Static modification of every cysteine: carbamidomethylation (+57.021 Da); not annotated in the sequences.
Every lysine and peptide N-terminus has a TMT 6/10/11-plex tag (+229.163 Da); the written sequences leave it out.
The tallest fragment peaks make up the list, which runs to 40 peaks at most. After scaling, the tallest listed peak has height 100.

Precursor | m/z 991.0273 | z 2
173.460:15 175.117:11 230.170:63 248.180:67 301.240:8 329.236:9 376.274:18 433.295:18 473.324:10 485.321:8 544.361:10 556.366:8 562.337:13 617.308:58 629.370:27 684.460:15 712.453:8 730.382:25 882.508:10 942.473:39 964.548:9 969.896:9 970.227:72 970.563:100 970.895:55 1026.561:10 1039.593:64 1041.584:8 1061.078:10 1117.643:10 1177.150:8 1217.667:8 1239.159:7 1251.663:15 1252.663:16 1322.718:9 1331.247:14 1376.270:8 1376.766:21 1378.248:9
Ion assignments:
m/z 175.117: y1
m/z 629.370: y5
m/z 1039.593: y9
m/z 1251.663: y11
m/z 617.308: b4
m/z 730.382: b5
m/z 942.473: b7
m/z 230.170: whole tag
m/z 1252.663: y11 M+1
Best candidate: ASNDIPDPVVDVQINR
Confidence: probable
Theoretical neutral mass: 1980.0479 Da | Intensity explained: 35% | Bonds covered: 5 of 15 | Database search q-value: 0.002 | Neutral mass: 1980.040 Da | Residues whose order the peaks leave open: A1-D4, P6-D7, P8-D11, V12-N15

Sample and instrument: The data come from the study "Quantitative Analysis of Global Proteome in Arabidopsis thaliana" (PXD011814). In terms of species, the sample is from Arabidopsis thaliana. Recorded for this sample: material: seedling. Protein cleavage by trypsin. How were the spectra acquired? On Q Exactive, using HCD.